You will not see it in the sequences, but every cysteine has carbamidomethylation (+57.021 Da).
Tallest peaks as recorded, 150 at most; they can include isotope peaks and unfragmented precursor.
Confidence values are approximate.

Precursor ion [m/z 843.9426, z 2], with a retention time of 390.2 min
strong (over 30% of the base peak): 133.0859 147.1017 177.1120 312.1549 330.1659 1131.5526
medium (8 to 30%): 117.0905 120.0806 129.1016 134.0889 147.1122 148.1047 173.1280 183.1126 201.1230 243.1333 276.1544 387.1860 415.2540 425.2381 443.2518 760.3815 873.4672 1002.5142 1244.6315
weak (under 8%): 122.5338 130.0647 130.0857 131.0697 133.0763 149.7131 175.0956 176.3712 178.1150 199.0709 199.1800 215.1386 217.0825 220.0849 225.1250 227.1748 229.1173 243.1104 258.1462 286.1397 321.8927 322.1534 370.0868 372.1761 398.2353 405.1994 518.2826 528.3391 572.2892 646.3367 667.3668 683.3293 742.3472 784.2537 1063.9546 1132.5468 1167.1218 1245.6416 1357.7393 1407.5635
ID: LSELLEEINQLEEK - 0.99
Formula: C73H123N17O28; Calculated mass: 1685.8723 Da; Precursor error: -1.0 ppm; Bond coverage: 12 of 13; Protein match: Hsp90 chaperone protein kinase-targeting subunit (TRIADDRAFT_32935, B3SC16); Precursor neutral mass: 1685.871 Da
Explained peaks: y1-H2O (129.1016), y1-NH3 (130.0857), y1 (147.1122), a2 (173.1280), b2-H2O (183.1126), int. SE-H2O (199.0709), int. LL-CO (199.1800), b2 (201.1230), int. EL-CO (215.1386), int. SE (217.0825), int. EL-H2O (225.1250), int. LL (227.1748), int. NQ (243.1104), int. EL (243.1333), y2-H2O (258.1462), y2 (276.1544), b3-H2O (312.1549), b3 (330.1659), int. LEE (372.1761), y3-H2O (387.1860), y3 (405.1994), a4 (415.2540), b4-H2O (425.2381), b4 (443.2518), y4 (518.2826), y5 (646.3367), b6-H2O (667.3668), y6 (760.3815), y7 (873.4672), y8 (1002.5142), y9 (1131.5526), y9 13C (1132.5468), y10 (1244.6315), y10 13C (1245.6416), y11 (1357.7393)

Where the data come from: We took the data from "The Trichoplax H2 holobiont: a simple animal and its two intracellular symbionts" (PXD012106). In terms of species, the sample is from Trichoplax sp. H2. Experimental condition: material: whole animals. Peptides were generated by digestion with trypsin. How were the spectra acquired? On Q Exactive, using HCD.